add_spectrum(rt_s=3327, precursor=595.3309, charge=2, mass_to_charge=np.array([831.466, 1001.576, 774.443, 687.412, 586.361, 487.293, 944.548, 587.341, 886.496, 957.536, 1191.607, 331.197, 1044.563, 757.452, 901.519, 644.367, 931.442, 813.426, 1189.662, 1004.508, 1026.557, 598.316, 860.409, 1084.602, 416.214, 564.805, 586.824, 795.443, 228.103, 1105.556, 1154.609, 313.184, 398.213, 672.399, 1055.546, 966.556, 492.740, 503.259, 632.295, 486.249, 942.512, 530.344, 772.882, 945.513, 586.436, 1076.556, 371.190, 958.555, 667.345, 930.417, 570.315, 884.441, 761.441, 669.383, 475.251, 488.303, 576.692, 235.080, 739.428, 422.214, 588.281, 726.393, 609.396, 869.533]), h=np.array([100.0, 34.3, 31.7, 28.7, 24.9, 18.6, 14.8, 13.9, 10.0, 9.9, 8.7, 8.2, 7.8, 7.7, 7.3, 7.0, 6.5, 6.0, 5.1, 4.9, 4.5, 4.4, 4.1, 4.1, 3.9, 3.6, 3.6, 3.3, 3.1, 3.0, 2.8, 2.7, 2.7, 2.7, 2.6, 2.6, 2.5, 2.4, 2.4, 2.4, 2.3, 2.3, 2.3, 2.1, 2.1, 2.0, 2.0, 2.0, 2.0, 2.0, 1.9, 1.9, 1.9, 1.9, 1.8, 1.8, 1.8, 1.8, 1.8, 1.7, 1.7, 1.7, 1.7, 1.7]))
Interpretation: STGLGSTVGAALR, very strong, 99%
Modified residues: none; Calculated mass: 1188.6463 Da; Precursor error: +0.8 ppm; Intensity explained: 58%; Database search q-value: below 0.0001; Observed mass: 1188.647 Da; Order not fixed by the main ion series: S1-T2, G9-R13
Marked peaks: internal GAAL = 313.18; b5 = 416.21; y5 = 487.29; y6 = 586.36; parent-NH3++ = 586.82; y7 = 687.41; y8 = 774.44; y9 = 831.47; b11-H2O = 884.44; y10 = 944.55; y11 = 1001.58; y12-H2O = 1084.60
Likely co-fragmented peptide: M[Oxidation]SAEINEIIR, charge 2, m/z 596.31; its peaks: y5 = 644.37; y6 = 757.45; y7 = 886.50; y8 = 957.54; y9 = 1044.56

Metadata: Sample: Homo sapiens. The sample: material: esophageal biopsy. Digestion was done with trypsin. Instrument = timsTOF Pro 2.